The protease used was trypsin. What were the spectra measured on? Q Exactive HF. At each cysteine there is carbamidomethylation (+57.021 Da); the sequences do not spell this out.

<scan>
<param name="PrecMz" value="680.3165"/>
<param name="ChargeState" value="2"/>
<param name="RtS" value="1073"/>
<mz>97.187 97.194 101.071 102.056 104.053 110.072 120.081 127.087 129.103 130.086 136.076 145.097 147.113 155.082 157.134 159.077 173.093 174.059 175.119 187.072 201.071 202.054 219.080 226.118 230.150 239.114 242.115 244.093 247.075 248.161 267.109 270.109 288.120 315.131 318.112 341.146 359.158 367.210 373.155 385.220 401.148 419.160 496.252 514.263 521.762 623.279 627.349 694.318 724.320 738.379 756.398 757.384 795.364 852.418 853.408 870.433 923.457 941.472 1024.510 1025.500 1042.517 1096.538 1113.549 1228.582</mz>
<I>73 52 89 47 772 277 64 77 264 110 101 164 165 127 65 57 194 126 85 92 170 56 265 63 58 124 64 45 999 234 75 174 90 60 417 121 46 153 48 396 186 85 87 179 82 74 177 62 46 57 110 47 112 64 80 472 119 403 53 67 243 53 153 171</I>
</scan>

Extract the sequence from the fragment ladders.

The 2+ precursor ion, m/z 680.3165, has neutral mass 1358.618 Da.

We read the y series from the C-terminus, starting from water plus a proton (19.018):
y1 147.113: +128.095 = K
y2 248.161: +101.048 = T
y3 385.220: +137.059 = H
y4 514.263: +129.043 = E
y5 627.349: +113.086 = L/I
y7 870.433: +243.084 = maybe D + Q, or E + N, or G + W; order not shown
y8 941.472: +71.039 = A
y9 1042.517: +101.045 = T
y10 1113.549: +71.032 = A
y11 1228.582: +115.033 = D
Remaining mass between the last y ion and MH+: 131.04 = M

The b ions, taken from the N-terminus, build up from a proton (1.007):
b2 247.075: +246.068 = maybe D + M; order not shown
b3 318.112: +71.037 = A
b4 419.160: +101.048 = T

Putting the steps together: MDATA[gap 243.084]LEHTK. This is not a full sequence. L = Leu or Ile.

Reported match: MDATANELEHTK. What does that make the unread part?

243.084 = NE (calculated 243.086)
The whole peptide comes to 1358.614 Da, against 1358.618 measured.

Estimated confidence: firm, 99%
Peak labels:
247.08 b(2)+
104.05 immonium M
870.43 y(7)+
318.11 b(3)+
941.47 y(8)+
385.22 y(3)+
110.07 immonium H
219.08 a(2)+
129.10 y(1)-H2O+
1042.52 y(9)+
248.16 y(2)+
173.09 AT internal
401.15 b(4)-H2O+
514.26 y(4)+
627.35 y(5)+
270.11 DAT-H2O internal
1228.58 y(11)+
147.11 y(1)+
145.10 AT-CO internal
1113.55 y(10)+
367.21 y(3)-H2O+
155.08 AT-H2O internal
239.11 HT internal
923.46 y(8)-H2O+
130.09 y(1)-NH3+
187.07 DA internal
288.12 DAT internal
496.25 y(4)-H2O+
419.16 b(4)+
521.76 y(9)++
853.41 y(7)-NH3+
267.11 EH internal
1025.50 y(9)-NH3+
852.42 y(7)-H2O+
315.13 ANE internal
230.15 y(2)-H2O+
738.38 y(6)-H2O+
159.08 DA-CO internal
1024.51 y(9)-H2O+
1096.54 y(10)-NH3+
102.06 immonium E
359.16 DATA internal
244.09 NE internal